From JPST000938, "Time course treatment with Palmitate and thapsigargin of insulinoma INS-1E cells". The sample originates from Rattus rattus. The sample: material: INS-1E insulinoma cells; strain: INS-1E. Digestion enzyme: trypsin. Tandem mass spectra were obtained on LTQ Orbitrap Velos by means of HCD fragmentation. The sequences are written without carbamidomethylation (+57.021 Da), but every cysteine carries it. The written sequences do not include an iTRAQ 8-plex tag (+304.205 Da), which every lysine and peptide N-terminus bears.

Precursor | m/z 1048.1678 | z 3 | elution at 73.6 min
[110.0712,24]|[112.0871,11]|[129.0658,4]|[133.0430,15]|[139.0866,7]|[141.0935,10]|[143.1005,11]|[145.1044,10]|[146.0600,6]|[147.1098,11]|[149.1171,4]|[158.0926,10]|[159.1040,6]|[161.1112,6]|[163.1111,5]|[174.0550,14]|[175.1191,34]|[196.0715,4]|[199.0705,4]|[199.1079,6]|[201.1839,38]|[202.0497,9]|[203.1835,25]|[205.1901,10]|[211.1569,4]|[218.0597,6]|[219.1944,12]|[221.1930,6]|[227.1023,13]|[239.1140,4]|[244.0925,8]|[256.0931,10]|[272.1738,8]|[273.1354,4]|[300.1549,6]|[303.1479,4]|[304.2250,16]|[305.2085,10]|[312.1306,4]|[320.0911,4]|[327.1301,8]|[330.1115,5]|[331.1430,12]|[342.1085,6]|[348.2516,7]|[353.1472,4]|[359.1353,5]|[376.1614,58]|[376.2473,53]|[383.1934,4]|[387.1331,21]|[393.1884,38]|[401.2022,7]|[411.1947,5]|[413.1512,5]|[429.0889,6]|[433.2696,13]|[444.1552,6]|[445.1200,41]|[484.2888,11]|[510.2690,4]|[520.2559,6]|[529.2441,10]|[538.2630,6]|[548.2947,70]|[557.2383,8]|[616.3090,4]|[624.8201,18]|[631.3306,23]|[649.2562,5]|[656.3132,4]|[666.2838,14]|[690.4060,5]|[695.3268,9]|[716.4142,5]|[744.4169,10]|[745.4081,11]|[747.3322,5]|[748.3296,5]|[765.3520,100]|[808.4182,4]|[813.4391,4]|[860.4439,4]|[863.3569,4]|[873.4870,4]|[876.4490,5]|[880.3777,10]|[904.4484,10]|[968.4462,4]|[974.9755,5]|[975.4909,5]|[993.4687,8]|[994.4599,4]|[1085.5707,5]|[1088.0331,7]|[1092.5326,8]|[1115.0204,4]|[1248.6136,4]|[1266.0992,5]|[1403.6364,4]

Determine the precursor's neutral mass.
By the relation M = (m/z − 1.00728) × 3, M is 3141.482 Da.

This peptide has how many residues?
25 amino acid residues.

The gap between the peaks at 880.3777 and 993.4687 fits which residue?
A difference of 113.0910 is observed; it matches leucine or isoleucine (L/I), residue mass 113.0841.

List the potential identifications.
AGDM[Oxidation]ICPECGLVVGDRVIDVGSEW[Dioxidation]R
Estimated confidence: high

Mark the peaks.
112.0871 imm(R-NH3), 133.0430 imm(C(cam)), 158.0926 y1-NH3, 175.1191 y1, 199.1079 int. PE-CO, 218.0597 int. CG, 227.1023 int. PE, 305.2085 cleaved tag, 320.0911 int. GDM[Oxidation], 331.1430 int. CGL, 348.2516 a1, 376.1614 y2-NH3, 376.2473 b1, 387.1331 int. CPE, 393.1884 y2, 433.2696 b2, 444.1552 int. PECG, 484.2888 int. DRVI, 538.2630 y9-NH3 2+, 548.2947 b3, 557.2383 int. PECGL, 616.3090 y10-NH3 2+, 624.8201 y10 2+, 631.3306 b4-CH4SO, 649.2562 y5-NH3, 656.3132 int. PECGLV, 666.2838 y5, 695.3268 b4, 744.4169 b5-CH4SO, 747.3322 y6-H2O, 748.3296 y6-NH3, 765.3520 y6, 808.4182 b5, 863.3569 y7-NH3, 880.3777 y7, 904.4484 b6-CH4SO, 968.4462 b6, 974.9755 y17 2+, 975.4909 y17 2+ 13C, 993.4687 y8, 994.4599 y8 13C, 1088.0331 y19 2+, 1092.5326 y9, 1248.6136 y10, 1403.6364 y12-NH3